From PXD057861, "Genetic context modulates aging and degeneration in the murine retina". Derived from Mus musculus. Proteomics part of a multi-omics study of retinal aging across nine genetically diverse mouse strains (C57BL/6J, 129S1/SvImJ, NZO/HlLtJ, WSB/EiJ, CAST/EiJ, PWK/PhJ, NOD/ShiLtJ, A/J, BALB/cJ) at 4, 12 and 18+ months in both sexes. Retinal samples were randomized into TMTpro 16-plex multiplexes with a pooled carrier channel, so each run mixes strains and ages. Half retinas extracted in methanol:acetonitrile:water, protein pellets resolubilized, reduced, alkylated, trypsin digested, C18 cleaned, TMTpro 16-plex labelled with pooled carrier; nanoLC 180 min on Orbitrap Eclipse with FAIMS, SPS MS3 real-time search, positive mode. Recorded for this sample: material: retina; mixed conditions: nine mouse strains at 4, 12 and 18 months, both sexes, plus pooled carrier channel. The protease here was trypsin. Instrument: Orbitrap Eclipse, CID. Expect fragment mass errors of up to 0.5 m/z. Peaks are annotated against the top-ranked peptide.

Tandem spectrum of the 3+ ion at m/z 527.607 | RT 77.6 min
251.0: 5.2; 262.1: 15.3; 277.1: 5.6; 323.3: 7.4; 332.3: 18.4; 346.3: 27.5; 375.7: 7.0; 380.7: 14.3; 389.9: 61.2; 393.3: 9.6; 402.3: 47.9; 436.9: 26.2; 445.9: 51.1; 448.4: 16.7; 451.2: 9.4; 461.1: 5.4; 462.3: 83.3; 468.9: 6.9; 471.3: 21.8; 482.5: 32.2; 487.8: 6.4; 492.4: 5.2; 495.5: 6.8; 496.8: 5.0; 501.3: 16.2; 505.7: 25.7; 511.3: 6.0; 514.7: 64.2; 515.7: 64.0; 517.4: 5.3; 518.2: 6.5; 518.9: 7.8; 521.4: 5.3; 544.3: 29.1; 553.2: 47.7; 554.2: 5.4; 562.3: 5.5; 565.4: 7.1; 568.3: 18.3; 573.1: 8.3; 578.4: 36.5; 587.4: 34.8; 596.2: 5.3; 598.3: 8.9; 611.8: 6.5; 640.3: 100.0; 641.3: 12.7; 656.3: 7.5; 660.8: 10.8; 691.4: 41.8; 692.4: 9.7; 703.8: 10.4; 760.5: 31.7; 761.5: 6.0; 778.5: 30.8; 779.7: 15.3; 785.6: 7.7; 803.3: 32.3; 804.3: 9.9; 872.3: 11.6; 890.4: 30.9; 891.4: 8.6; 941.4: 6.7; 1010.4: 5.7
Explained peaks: 262.1 -> y2 +SR | 553.2 -> y4 +YQ | 277.1 -> y4^2+ | 640.3 -> y5 +S | 803.3 -> y6 +Y | 402.3 -> y6^2+ | 890.4 -> y7 +S | 445.9 -> y7^2+ | 578.4 -> b2 +[+304.2071]-SW | 691.4 -> b3 +L | 346.3 -> b3^2+ | 778.5 -> b4 +S | 941.4 -> b5 +Y | 471.3 -> b5^2+ | 514.7 -> b6^2+ +S | 596.2 -> b7^2+ +Y | 660.8 -> b8^2+ +Q | 703.8 -> b9^2+ +S | 393.3 -> y6-H2O^2+ | 436.9 -> y7-H2O^2+ | 760.5 -> b4-H2O | 462.3 -> b5-H2O^2+ | 1010.4 -> b6-H2O | 505.7 -> b6-H2O^2+ | 587.4 -> b7-H2O^2+ | 389.9 -> y3 or b4^2+ | 554.2 -> y4 13C | 641.3 -> y5 13C | 692.4 -> b3 13C | 761.5 -> b4-H2O 13C | 779.7 -> b4 13C | 804.3 -> y6 13C | 891.4 -> y7 13C
Sequences that fit:
1) [+304.2071]-SWLSYSYQSR (prob. 99%)
Modified residues: a TMTpro tag on the N-terminus | Elemental formula: C66[13C]7H106N16[15N]2O21 | Monoisotopic mass: 1579.7955 Da | Bond coverage: 8 of 9 | Measured neutral mass: 1579.799 Da | Stretches of unproven order: S1-W2